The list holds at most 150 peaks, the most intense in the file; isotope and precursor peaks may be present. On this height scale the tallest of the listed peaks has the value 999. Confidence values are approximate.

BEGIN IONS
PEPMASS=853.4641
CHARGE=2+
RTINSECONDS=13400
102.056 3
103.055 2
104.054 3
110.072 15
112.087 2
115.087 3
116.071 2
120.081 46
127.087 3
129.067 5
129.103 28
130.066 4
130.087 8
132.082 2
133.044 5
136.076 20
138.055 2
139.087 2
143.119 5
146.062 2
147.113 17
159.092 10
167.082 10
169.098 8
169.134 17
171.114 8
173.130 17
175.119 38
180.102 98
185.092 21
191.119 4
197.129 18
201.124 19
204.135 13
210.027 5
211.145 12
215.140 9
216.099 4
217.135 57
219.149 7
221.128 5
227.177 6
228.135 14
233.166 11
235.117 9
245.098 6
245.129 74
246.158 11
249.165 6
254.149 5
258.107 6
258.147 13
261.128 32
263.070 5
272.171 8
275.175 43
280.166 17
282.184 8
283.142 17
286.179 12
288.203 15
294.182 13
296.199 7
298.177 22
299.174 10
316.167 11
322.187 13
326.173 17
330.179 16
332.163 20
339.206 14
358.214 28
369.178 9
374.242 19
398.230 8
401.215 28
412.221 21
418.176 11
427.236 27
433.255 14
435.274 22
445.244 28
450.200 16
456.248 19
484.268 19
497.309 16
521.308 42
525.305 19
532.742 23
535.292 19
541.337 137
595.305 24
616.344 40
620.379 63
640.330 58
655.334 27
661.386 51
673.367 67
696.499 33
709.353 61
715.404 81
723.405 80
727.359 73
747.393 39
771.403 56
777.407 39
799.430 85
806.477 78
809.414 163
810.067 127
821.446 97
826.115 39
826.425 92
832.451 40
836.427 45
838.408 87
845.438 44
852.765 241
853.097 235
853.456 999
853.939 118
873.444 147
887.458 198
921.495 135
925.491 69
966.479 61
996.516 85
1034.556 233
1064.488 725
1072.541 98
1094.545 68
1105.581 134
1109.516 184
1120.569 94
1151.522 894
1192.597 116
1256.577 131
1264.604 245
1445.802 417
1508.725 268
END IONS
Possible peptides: {"LM(+15.99)PSLNLDSVVFVAGK": "90%"}
Mods: oxidation on M2; Monoisotopic mass: 1704.9120 Da; Cleavages seen: 9 of 15; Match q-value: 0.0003; Protein: Inner membrane complex protein IMC2A (BN1205_068950, B9Q8E3); Protein positions: 101-116; Protein's organism: Toxoplasma gondii; Observed mass: 1704.914 Da; Order not fixed by the main ion series: L1-M2, P3-L7, S9-V10
Marked peaks: 1445.802 (y14); 921.495 (y9); 723.405 (y14(2+)); 806.477 (y8); 620.379 (y6); 120.081 (immonium F); 275.175 (y3); 521.308 (y5); 261.128 (b2); 129.103 (y1-H2O); 374.242 (y4); 197.129 (b2-CH4SO); 147.113 (y1); 204.135 (y2); 294.182 (b3-CH4SO); 258.147 (y3-NH3); 130.087 (y1-NH3); 104.054 (immonium M)

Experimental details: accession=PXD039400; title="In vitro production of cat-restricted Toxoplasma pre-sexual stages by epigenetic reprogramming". Species in the dataset: Homo sapiens and Toxoplasma gondii RH. Recorded for this sample: strain: RH AP2XII-1 mAID / AP2XI-2 mAID; material: infected human foreskin fibroblast cells; genotype: AP2XII-1 and AP2XI-2 conditional double knockdown (auxin-inducible degron); treatment: indole-3-acetic acid (AP2 depletion); time: 48 h; medium: DMEM with 10% fetal bovine serum. The digest was prepared with trypsin. Acquired on Q Exactive HF.